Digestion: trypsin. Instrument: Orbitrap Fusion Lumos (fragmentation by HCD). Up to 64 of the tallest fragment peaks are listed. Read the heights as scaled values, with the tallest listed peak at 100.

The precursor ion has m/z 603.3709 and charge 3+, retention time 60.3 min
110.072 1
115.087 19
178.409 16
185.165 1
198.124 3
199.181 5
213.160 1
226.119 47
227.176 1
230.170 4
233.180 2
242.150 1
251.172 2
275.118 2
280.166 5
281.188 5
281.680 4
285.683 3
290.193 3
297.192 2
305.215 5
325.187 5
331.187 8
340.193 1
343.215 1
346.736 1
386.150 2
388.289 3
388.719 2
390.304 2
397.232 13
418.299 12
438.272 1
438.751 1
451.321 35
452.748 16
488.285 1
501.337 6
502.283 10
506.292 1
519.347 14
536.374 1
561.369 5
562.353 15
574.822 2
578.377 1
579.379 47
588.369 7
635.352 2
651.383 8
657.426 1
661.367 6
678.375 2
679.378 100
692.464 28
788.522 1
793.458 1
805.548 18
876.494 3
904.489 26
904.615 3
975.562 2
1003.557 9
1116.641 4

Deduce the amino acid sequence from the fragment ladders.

Converting the precursor at m/z 603.3709 (3+) to neutral mass gives 1807.091 Da.

y series read C-terminus first; origin at water plus a proton (19.018):
y1 451.321: +432.303 = K(+304.21)
y2 579.379: +128.058 = Q
y3 692.464: +113.085 = L/I
y4 805.548: +113.084 = L/I
y5 904.615: +99.067 = V
Gap from the last y ion to MH+: 903.48 = a stretch that the mass alone does not identify

From the N-terminus, the b series, with one proton (1.007) as its origin:
b1 418.299: +417.292 = L/I with the terminal +304.21
b2 519.347: +101.048 = T
b3 679.378: +160.031 = C(+57.02)
b5 904.489: +225.111 = a gap that could be P + Q
b6 1003.557: +99.068 = V
b7 1116.641: +113.084 = L/I
What remains between the final b ion and the whole peptide (MH+, less water)? 673.45 = a stretch that the mass alone does not identify

From these steps alone: (+304.21)-LTC(+57.02){225.111}VLLQK(+304.21). Leu and Ile weigh the same, so both are written L.

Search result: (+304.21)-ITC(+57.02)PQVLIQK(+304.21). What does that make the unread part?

The gap of 225.111 is PQ, calculated 225.111.
Whole peptide: calculated 1807.089 Da, measured 1807.091.

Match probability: 99%
Peak labels:
y1: 451.32
y2: 579.38
y2++: 290.19
y3: 692.46
y3++: 346.74
y4: 805.55
y5: 904.62
b1: 418.30
b2: 519.35
b3: 679.38
b5: 904.49
b6: 1003.56
b7: 1116.64
y2-H2O: 561.37
y2-NH3: 562.35
y2-NH3++: 281.68
y4-NH3: 788.52
b2-H2O: 501.34
b3-H2O: 661.37
a1: 390.30
a3: 651.38
a5: 876.49
a6: 975.56
internal VL-CO: 185.17
internal PQ-CO: 198.12
internal LI-CO: 199.18
internal VL: 213.16
internal PQ: 226.12
internal LI: 227.18
internal IQ: 242.15
internal PQV: 325.19
internal C(+57.02)PQ: 386.15
internal PQVL: 438.27
tag ion: 305.22